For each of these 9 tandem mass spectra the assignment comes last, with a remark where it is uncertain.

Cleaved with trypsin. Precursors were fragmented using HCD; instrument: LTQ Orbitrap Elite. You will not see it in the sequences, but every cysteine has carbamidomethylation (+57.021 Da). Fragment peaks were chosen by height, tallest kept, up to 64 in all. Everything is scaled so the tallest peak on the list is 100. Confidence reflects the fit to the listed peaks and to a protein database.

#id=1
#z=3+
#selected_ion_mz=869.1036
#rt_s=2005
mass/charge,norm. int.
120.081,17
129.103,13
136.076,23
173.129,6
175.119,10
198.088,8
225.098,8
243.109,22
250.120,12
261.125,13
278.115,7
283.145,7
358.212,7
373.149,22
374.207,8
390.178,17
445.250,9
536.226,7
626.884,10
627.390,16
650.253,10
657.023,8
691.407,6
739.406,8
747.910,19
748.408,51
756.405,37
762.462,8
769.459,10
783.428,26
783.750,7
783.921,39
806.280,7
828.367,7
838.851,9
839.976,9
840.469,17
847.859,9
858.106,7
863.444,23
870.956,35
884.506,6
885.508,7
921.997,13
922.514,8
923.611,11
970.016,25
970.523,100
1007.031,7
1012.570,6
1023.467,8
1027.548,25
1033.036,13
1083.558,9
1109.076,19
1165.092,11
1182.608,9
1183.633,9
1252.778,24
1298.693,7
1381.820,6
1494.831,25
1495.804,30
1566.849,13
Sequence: QNFYNPYLAPVGTQQKPTGPTQR
Confidence: 0.90
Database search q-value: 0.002
Fragment ions:
756.405 → y7
783.428 → y15++
1494.831 → y14
970.016 → y18++
863.444 → precursor-NH3+++
136.076 → imm. Y
373.149 → b3-NH3
243.109 → b2
747.910 → y14++
390.178 → b3
120.081 → imm. F
650.253 → b5-NH3
175.119 → y1
839.976 → y16++
445.250 → internal PYLA
739.406 → y14-NH3++
374.207 → internal PYL
225.098 → b2-H2O
1023.467 → b8-NH3
536.226 → b4-NH3
1298.693 → y12
885.508 → y8 iso1
1012.570 → y9
884.506 → y8

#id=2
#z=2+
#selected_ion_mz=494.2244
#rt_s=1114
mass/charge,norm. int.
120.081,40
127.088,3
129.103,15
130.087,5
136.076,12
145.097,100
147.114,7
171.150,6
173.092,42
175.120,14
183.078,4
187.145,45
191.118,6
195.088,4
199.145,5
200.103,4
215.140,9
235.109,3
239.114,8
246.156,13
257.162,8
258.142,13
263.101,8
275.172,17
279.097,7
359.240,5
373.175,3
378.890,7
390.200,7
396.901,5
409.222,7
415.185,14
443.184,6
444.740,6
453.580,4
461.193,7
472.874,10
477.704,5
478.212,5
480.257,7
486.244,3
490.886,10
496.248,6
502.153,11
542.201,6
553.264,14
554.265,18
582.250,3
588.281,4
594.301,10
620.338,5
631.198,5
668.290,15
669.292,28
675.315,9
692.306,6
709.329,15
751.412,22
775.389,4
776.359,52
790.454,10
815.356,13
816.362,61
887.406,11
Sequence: TAFDYDQK
Confidence: 0.99
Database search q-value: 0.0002
Fragment ions:
145.097 → a2
173.092 → b2
120.081 → imm. F
275.172 → y2
129.103 → y1-H2O
668.290 → y5
553.264 → y4
815.356 → y6
258.142 → y2-NH3
136.076 → imm. Y
257.162 → y2-H2O
390.200 → y3
147.114 → y1
130.087 → y1-NH3
373.175 → y3-NH3

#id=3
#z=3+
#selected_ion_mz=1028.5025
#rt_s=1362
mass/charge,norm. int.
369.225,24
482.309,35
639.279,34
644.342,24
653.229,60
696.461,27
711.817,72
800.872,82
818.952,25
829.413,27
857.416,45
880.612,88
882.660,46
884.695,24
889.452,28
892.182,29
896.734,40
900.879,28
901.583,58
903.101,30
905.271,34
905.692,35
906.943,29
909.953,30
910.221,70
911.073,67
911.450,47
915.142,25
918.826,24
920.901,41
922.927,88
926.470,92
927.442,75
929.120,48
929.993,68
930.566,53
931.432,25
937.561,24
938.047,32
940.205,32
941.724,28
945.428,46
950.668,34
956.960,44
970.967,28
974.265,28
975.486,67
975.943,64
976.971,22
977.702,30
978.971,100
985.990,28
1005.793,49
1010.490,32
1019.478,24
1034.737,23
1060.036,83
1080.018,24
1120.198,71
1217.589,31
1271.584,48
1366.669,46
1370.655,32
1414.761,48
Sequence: LAQQQQLSHHDENALVTEDPNAPATAER
Confidence: 0.90
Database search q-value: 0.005
Fragment ions:
926.470 → y9
800.872 → b14++
1271.584 → y12
857.416 → b15++
956.960 → y18++
1370.655 → y13
906.943 → b16++
829.413 → y8
644.342 → y6

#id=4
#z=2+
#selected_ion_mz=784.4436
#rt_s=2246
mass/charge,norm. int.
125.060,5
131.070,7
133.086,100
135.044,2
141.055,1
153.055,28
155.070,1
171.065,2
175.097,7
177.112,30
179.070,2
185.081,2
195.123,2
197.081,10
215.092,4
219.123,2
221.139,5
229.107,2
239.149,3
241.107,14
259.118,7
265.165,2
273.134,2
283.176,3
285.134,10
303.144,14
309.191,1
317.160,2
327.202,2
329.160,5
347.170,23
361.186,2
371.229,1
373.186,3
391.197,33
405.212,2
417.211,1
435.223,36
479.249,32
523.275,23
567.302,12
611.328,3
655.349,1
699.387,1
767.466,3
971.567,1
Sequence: ANQALVSVLGQIAQR
Confidence: 0.60
Fragment ions:
971.567 → y9
655.349 → y6-NH3

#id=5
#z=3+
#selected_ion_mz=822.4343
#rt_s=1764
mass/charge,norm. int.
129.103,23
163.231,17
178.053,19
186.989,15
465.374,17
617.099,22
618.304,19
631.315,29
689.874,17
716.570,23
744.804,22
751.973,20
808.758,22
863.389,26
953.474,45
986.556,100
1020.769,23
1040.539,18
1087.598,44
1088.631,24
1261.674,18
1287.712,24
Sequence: KHESGVVTDPQTVTPATTLQEVK
Confidence: 0.60
Fragment ions:
986.556 → y9
953.474 → b9
1087.598 → y10
631.315 → b12-H2O++
1287.712 → y12
129.103 → y1-H2O

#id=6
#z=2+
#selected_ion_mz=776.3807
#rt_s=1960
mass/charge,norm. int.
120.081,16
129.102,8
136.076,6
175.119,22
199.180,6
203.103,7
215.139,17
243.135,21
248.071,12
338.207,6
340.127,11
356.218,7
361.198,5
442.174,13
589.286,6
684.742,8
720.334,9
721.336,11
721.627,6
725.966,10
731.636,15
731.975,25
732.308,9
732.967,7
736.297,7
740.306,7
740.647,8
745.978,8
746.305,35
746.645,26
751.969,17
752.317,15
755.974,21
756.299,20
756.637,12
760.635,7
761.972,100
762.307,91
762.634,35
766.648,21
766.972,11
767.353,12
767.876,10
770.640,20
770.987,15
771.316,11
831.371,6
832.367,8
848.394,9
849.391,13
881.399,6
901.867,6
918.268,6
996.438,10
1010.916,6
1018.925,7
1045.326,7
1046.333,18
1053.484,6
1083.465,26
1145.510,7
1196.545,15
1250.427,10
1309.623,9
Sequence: ELLLSDEYAEQNK
Confidence: 0.90
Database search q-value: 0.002
Fragment ions:
1083.465 → y9
243.135 → b2
215.139 → a2
1196.545 → y10
767.876 → precursor-NH3++
996.438 → y8
1309.623 → y11
129.102 → y1-H2O
356.218 → b3
881.399 → y7
136.076 → imm. Y
589.286 → y5
338.207 → b3-H2O

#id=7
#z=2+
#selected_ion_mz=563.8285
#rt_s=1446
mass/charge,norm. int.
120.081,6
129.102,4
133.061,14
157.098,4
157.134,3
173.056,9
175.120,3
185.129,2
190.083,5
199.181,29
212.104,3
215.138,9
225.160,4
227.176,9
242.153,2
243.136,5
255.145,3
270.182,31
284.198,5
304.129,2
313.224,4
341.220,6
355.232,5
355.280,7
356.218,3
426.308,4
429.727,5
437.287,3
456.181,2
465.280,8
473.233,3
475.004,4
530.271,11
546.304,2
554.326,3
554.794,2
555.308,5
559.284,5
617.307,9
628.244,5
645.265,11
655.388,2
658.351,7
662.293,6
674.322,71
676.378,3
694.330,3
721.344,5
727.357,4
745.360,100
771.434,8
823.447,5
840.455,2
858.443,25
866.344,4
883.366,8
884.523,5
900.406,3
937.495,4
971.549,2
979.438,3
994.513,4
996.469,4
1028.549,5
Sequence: EIILVTHSSK
Confidence: 0.90
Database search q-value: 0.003
Fragment ions:
215.138 → a2
771.434 → y7
658.351 → y6
884.523 → y8
555.308 → precursor-NH3++
559.284 → y5
243.136 → b2
129.102 → y1-H2O
356.218 → b3

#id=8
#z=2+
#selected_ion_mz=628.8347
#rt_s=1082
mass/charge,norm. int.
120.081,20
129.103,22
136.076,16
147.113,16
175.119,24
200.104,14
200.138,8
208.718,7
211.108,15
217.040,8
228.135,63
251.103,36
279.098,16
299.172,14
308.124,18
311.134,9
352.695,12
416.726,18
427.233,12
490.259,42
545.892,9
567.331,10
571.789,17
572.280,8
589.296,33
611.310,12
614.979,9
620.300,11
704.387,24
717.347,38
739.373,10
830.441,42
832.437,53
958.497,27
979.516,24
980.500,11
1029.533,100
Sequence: VQAQIQGEEVR
Confidence: 0.99
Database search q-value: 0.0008
Fragment ions:
1029.533 → y9
228.135 → b2
830.441 → y7
717.347 → y6
589.296 → y5
958.497 → y8
175.119 → y1
211.108 → b2-NH3
200.104 → internal QA
299.172 → b3
427.233 → b4
200.138 → a2

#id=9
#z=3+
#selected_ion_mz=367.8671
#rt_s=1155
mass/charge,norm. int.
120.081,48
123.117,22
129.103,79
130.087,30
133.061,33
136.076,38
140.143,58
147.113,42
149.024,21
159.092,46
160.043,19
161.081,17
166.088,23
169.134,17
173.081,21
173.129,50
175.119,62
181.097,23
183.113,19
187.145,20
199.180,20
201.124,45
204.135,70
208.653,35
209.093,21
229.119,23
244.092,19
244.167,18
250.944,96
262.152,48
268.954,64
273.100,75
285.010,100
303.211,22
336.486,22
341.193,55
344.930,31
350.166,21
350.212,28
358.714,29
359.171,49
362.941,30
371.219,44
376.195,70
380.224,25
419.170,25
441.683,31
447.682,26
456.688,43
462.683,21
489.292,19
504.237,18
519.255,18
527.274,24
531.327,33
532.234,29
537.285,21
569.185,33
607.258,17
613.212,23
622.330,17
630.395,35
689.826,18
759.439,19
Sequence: DQVEVDLKR
Confidence: 0.90
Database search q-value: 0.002
Fragment ions:
175.119 → y1
371.219 → y6-H2O++
208.653 → y3++
630.395 → y5
531.327 → y4
380.224 → y6++
303.211 → y2
759.439 → y6
244.092 → b2